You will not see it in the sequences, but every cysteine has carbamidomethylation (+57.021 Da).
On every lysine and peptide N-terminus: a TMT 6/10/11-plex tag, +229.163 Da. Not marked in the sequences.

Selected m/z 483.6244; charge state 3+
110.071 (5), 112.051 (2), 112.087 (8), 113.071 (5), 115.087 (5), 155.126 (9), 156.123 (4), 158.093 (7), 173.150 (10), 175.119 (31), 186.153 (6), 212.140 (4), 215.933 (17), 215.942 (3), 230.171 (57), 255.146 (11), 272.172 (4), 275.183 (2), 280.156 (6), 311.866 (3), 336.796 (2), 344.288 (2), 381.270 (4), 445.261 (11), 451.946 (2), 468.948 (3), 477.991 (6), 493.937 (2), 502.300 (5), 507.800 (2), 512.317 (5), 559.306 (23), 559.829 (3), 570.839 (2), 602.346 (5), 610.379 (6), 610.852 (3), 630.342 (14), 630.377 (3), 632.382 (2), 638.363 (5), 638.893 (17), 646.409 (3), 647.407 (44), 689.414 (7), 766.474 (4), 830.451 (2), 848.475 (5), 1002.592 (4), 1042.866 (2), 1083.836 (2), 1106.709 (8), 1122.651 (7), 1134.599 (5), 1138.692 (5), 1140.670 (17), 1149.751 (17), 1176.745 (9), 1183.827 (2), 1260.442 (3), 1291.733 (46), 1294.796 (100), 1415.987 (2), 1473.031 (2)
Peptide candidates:
1. TNNAISSKR (prob. 99%)
Modified residues: only the fixed ones
Chemical formula: C55[13C]8H111N17[15N]2O19
Calculated monoisotopic mass: 1447.8513 Da
Share of listed intensity explained: 27%
Backbone bonds with an ion: 6 of 8
From protein: Serine/threonine-protein kinase Nek1 (NEK1, Q96PY6)
Residues: 702-710
Observed mass: 1447.851 Da
Order not shown by the fragments: I5-S6, S7-K8
Peak assignments: 230.171 = whole tag, 175.119 = y1, 559.306 = b3, 630.342 = b4, 445.261 = b2, 112.087 = immonium R-NH3, 689.414 = y4-NH3, 158.093 = y1-NH3, 602.346 = a4, 559.829 = y8(2+), 830.451 = b6

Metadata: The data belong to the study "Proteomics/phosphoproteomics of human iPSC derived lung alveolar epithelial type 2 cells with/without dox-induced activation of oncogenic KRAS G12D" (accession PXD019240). Sample species: Homo sapiens. Conditions of this sample: strain: iPSC line with NKX2-1 GFP and SFTPC tdTomato reporters; material: iPSC-derived alveolar epithelial type 2 cells; genotype: doxycycline-inducible KRAS G12D in AAVS1; extract: whole proteome; tmt mix: doxycycline vs vehicle. The proteins had been digested by trypsin. The spectra were recorded on Q Exactive HF-X. Where isotope peaks gave a fragment's charge, it was converted to its singly charged m/z.